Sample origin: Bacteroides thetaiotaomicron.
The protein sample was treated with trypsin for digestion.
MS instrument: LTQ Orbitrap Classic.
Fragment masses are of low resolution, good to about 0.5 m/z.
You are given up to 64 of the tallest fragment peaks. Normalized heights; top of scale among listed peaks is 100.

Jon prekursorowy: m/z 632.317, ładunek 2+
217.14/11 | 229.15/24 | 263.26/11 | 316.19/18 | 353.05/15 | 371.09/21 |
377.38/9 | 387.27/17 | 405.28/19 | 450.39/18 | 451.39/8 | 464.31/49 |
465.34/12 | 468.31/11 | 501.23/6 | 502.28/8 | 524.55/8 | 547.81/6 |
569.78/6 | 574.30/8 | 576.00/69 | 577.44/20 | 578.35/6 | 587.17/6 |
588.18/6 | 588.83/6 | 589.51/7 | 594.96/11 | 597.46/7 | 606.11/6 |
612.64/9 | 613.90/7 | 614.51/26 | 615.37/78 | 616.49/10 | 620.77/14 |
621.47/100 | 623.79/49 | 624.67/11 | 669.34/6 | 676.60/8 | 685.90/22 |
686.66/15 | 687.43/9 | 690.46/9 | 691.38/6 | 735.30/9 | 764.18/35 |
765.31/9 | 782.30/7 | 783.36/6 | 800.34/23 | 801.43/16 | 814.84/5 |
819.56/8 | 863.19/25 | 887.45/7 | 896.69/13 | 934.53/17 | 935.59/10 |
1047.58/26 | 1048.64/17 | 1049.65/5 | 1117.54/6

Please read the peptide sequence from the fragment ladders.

The 2+ precursor at m/z 632.317 corresponds to a neutral mass of 1262.619 Da.

y series | from C-terminus | start H2O + H+ (19.018):
y ion 377.38: +358.36 = an unread stretch
y ion 464.31: +86.93 = S
y ion 577.44: +113.13 = L/I
y ion 690.46: +113.02 = L/I
y ion 819.56: +129.10 = E
y ion 934.53: +114.97 = D
y ion 1047.58: +113.05 = L/I
Step from the last y ion to MH+: 216.05 = possibly C + L/I, or D + T, or E + S (order not shown)

Stepping through the b ions from the N-terminus, beginning from a proton (1.007):
b2 217.14: +216.13 = possibly C + L/I, or D + T, or E + S (order not shown)
b ion 574.30: +357.16 = an unread stretch
b ion 800.34: +226.04 = possibly E + P, or L/I + L/I (order not shown)
b ion 887.45: +87.11 = S
b ion 1117.54: +230.09 = possibly D + D, or E + T, or M + V (order not shown)
MH+ minus water minus the last b ion: 128.08 = K/Q

Result: <216.13>LDELLS<230.09>(K/Q), incomplete where a mass is shown. Any L could be I.

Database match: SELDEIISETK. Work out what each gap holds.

Gap 216.13 -> SE (216.075)
Gap 230.09 -> ET (230.090)
The whole peptide comes to 1262.624 Da, against 1262.619 measured.

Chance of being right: 99%
Explained peaks:
* 217.14 = b2
* 377.38 = y3
* 464.31 = y4
* 465.34 = y4 isotope
* 524.55 = y9++
* 574.30 = b5
* 577.44 = y5
* 578.35 = y5 isotope
* 588.83 = y10++
* 623.79 = precursor-H2O++
* 669.34 = b6-H2O
* 690.46 = y6
* 782.30 = b7-H2O
* 800.34 = b7
* 819.56 = y7
* 887.45 = b8
* 934.53 = y8
* 935.59 = y8 isotope
* 1047.58 = y9
* 1048.64 = y9 isotope
* 1117.54 = b10